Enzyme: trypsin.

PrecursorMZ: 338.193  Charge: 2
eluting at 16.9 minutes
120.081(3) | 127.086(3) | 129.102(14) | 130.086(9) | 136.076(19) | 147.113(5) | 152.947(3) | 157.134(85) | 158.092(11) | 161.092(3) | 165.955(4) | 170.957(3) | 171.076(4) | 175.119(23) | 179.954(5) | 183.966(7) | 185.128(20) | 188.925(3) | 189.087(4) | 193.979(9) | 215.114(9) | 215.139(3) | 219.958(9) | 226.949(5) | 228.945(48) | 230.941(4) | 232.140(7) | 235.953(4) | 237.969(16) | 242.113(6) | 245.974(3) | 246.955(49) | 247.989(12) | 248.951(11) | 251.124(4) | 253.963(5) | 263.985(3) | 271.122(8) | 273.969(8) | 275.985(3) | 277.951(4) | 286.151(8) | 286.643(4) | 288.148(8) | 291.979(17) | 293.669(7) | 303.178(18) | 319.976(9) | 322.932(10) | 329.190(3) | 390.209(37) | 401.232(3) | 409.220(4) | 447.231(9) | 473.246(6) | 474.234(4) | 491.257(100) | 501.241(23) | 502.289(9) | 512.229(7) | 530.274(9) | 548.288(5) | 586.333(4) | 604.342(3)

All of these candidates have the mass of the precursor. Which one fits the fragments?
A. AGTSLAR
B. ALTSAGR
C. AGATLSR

B, i.e. ALTSAGR.

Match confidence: 99%
Peak labels: 157.134 is a2, 158.092 is y1-NH3, 161.092 is internal-TS-CO, 171.076 is internal-TS-H2O, 175.119 is y1, 185.128 is b2, 189.087 is internal-TS, 215.114 is y2-NH3, 215.139 is internal-LT, 232.140 is y2, 286.151 is y3-NH3, 293.669 is y6-H2O 2+, 303.178 is y3, 329.190 is precursor-H2O 2+, 390.209 is y4, 473.246 is y5-H2O, 474.234 is y5-NH3, 491.257 is y5, 586.333 is y6-H2O, 604.342 is y6